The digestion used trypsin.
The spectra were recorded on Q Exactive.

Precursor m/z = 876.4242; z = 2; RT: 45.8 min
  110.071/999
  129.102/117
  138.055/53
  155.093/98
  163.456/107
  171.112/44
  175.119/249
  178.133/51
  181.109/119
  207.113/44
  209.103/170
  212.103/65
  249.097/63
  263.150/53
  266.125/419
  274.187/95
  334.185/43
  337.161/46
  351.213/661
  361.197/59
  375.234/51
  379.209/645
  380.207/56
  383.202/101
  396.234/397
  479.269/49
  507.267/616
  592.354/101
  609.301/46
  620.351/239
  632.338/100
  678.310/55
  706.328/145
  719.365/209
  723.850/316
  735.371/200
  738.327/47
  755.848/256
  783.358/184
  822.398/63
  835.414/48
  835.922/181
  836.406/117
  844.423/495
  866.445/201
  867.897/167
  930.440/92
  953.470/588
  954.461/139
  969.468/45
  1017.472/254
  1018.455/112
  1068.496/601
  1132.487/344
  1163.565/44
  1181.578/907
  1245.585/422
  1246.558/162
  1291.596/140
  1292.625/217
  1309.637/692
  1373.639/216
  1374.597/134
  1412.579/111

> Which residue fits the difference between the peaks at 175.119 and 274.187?
The spacing comes out at 99.068. That corresponds to valine (V), residue mass 99.068.

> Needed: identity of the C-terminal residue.
Arginine, written R.

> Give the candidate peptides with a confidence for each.
#1 LGAHQLDSFSSSM[Oxidation]TVR 0.99

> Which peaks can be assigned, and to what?
110.071 is Imm-H | 171.112 is b(2) | 175.119 is y(1) | 266.125 is int. GAH | 274.187 is y(2) | 337.161 is int. AHQ | 351.213 is a(4) | 361.197 is b(4)-H2O | 375.234 is y(3) | 379.209 is b(4) | 479.269 is a(5) | 507.267 is b(5) | 592.354 is a(6) | 609.301 is y(5) | 620.351 is b(6) | 632.338 is y(6)-CH4SO | 678.310 is y(12)-H2O++ | 719.365 is y(7)-CH4SO | 723.850 is y(13)-CH4SO++ | 735.371 is b(7) | 755.848 is y(13)++ | 783.358 is y(7) | 822.398 is b(8) | 844.423 is p-CH4SO++ | 867.897 is p-NH3++ | 930.440 is y(8) | 953.470 is y(9)-CH4SO | 969.468 is b(9) | 1017.472 is y(9) | 1068.496 is y(10)-CH4SO | 1132.487 is y(10) | 1181.578 is y(11)-CH4SO | 1245.585 is y(11) | 1309.637 is y(12)-CH4SO | 1373.639 is y(12)

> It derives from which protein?
Peptidase S1 domain-containing protein (PRSS8, A0A8D0TX74), residues 102 to 117; number of other genes with the same peptide: 4.

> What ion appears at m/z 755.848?
m/z: 755.848 | Ion: y(13)++ | Description: the last 13 residues (HQLDSFSSSMTVR), charge 2+